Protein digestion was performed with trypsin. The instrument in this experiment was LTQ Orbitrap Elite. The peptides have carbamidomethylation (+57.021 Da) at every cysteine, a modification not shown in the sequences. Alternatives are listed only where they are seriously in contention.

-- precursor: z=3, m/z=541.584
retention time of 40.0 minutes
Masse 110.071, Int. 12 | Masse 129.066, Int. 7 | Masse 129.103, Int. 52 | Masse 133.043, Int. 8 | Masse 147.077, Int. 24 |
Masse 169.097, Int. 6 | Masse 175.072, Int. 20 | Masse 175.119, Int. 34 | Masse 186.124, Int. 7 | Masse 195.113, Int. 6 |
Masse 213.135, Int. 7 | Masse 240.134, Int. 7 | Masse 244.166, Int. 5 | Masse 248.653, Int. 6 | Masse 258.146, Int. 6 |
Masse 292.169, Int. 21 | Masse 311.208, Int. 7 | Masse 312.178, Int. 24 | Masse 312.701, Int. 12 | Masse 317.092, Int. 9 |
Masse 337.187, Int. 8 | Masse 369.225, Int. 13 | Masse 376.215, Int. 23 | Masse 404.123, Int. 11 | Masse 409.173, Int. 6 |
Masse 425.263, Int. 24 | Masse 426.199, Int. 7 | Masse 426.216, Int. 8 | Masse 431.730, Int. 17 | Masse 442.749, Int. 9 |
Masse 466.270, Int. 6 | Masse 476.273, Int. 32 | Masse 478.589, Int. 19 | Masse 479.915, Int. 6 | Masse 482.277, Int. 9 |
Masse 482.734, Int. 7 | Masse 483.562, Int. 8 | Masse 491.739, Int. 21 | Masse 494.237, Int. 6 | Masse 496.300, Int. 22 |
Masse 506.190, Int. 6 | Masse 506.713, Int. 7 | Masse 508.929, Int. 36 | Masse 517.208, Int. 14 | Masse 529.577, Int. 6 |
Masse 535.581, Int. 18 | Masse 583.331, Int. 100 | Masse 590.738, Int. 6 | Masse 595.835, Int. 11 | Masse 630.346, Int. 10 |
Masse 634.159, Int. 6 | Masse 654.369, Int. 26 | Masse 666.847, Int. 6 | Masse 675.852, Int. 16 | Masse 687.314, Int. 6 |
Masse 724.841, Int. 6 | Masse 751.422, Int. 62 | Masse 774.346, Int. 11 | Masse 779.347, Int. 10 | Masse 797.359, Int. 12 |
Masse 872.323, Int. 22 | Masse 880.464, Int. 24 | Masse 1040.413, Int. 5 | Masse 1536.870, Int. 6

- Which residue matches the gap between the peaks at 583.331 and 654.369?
  The residue mass of alanine (A) is 71.037, which matches the gap of 71.038.

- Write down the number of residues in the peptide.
  Its length is 14 residues.

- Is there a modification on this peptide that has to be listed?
  Yes, the following: phosphorylation on S4.

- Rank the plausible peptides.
  SSCS(ph)IKEPASALHR, high, 99%

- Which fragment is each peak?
  583.331	y5
751.422	y7
508.929	p-H3PO4^3
175.119	y1
654.369	y6
880.464	y8
425.263	y3
312.178	y2
147.077	a2
376.215	y7^2
872.323	b7
496.300	y4
292.169	y5^2
175.072	b2
535.581	p-H2O^3
431.730	y8-H2O^2
675.852	y12-H3PO4^2
517.208	b5-H3PO4
110.071	Imm-H
595.835	y11-H3PO4^2
774.346	b7-H3PO4
404.123	b4-H3PO4
317.092	b3-H2O
133.043	Imm-C(cam)
483.562	y12^3
213.135	y3^2
240.134	internal KE-H2O
258.146	internal KE
169.097	internal PA
590.738	b11-H2O^2
724.841	y12^2
248.653	y4^2
1040.413	b9